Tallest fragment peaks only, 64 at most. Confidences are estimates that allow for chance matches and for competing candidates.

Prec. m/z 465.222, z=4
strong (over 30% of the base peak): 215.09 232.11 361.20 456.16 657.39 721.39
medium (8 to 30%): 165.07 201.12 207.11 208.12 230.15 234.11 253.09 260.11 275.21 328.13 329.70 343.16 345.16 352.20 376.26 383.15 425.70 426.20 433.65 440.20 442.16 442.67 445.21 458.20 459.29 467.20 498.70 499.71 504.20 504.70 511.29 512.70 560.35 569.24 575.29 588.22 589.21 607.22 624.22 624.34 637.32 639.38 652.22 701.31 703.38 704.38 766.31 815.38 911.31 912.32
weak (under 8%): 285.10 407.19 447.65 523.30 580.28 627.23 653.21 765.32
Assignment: C(cam)VDDHM(ox)HLIPTM(ox)TKK
How sure: 99%
Modified residues: carbamidomethylation on C1, oxidation on M6 and oxidation on M12
Intensity explained: 45%
Cleavages seen: 9 of 14
Taxon: Homo sapiens
Neutral mass: 1856.859 Da
Order not shown by the fragments: C1-V2, D3-H5, M6-H7
Ions assigned:
- 232.11: a(2)
- 721.39: y(6)
- 657.39: y(6)-CH4SO
- 456.16: b(7) 2+
- 361.20: y(6) 2+
- 512.70: b(8) 2+
- 912.32: b(7) 13C
- 911.31: b(7)
- 703.38: y(6)-H2O
- 260.11: b(2)
- 569.24: b(9) 2+
- 560.35: y(5)-CH4SO
- 376.26: y(3)
- 624.34: y(5)
- 275.21: y(2)
- 575.29: int(PTM(ox)TK)
- 352.20: y(6)-H2O 2+
- 523.30: y(4)
- 627.23: b(5)

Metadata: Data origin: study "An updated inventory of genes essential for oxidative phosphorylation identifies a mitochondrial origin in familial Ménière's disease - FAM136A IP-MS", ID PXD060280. Sampled organism(s): Homo sapiens. Digestion protease: trypsin. Fragmentation was carried out by HCD, with Orbitrap Exploris 480 as the instrument.